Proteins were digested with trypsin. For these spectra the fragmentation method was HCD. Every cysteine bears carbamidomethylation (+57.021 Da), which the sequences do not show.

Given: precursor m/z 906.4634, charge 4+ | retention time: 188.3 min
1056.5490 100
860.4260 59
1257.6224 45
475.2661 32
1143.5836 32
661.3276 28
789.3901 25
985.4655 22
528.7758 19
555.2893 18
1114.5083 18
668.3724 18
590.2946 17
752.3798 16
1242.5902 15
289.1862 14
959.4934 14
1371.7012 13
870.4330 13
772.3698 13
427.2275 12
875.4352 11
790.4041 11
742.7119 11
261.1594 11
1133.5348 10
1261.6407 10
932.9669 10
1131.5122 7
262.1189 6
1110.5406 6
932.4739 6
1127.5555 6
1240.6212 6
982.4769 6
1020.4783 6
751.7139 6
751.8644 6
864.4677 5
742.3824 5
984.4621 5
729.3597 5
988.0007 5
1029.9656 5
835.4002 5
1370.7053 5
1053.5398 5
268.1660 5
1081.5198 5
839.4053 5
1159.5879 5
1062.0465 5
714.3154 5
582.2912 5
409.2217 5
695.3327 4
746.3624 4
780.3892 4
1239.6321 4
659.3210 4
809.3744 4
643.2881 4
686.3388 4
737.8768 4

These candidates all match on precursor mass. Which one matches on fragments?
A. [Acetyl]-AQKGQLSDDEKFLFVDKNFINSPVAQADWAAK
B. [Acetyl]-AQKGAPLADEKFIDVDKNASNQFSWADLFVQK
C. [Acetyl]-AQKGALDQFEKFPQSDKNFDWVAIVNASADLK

[Acetyl]-AQKGQLSDDEKFLFVDKNFINSPVAQADWAAK, listed as A. Number of matched b and y ions: 26 for A, 5 for B and 3 for C.

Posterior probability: 0.99
Annotated peaks: 1056.5490 (y(10)) | 860.4260 (y(8)) | 1257.6224 (y(12)) | 475.2661 (y(4)) | 1143.5836 (y(11)) | 661.3276 (y(6)) | 789.3901 (y(7)) | 985.4655 (b(9)) | 528.7758 (y(10)++) | 555.2893 (b(5)) | 1114.5083 (b(10)) | 668.3724 (b(6)) | 590.2946 (y(5)) | 1242.5902 (b(11)) | 289.1862 (y(3)) | 959.4934 (y(9)) | 870.4330 (b(8)) | 772.3698 (y(7)-NH3) | 427.2275 (b(4)) | 261.1594 (FL internal) | 262.1189 (NF internal) | 932.4739 (b(16)++) | 1240.6212 (b(21)++) | 751.7139 (b(19)+++) | 751.8644 (b(13)++) | 988.0007 (b(17)-NH3++) | 1370.7053 (y(13)) | 1053.5398 (b(18)++) | 268.1660 (PVA internal) | 1159.5879 (b(31)+++) | 582.2912 (PVAQAD internal) | 409.2217 (b(4)-H2O) | 695.3327 (b(12)++) | 1239.6321 (y(12)-H2O) | 686.3388 (b(12)-H2O++)